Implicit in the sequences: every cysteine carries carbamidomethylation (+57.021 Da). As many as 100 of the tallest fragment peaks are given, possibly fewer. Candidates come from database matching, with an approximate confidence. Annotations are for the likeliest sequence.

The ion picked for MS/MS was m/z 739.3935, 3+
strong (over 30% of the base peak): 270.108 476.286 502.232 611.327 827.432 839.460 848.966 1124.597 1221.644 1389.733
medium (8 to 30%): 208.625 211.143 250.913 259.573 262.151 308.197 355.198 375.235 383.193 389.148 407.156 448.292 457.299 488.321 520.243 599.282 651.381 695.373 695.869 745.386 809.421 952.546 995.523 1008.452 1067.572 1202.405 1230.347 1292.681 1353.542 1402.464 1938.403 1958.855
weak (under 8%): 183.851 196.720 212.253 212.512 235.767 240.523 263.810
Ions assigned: {"int LP": 211.143, "y2": 262.151, "int PGD": 270.108, "int LPP": 308.197, "y3": 375.235, "int PGDI": 383.193, "b4-H2O": 389.148, "b4": 407.156, "int PPLPA": 476.286, "y4": 488.321, "b5-H2O": 502.232, "b5": 520.243, "b6-H2O": 599.282, "y11^2": 611.327, "y5": 651.381, "y13^2": 695.373, "y13^2 13C": 695.869, "b8-H2O": 809.421, "b8": 827.432, "y7": 839.460, "y16^2": 848.966, "y8": 952.546, "b10": 995.523, "y9": 1067.572, "y10": 1124.597, "y11": 1221.644, "y12": 1292.681, "y13": 1389.733}
Best match: TGM(+15.99)TLPPLPAPGDITSYLLSR - near certain
PTMs: oxidation on M3; Calculated mass: 2215.1559 Da; Matched intensity: 81%; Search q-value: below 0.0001; Protein's organism: Chaetomium thermophilum

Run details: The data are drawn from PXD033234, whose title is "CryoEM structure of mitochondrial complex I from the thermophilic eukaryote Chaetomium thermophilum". The sample was prepared from Thermochaetoides thermophila. Sample conditions: material: purified mitochondrial complex I. Cleaved with trypsin. Instrument and fragmentation method: Orbitrap Fusion Lumos, HCD.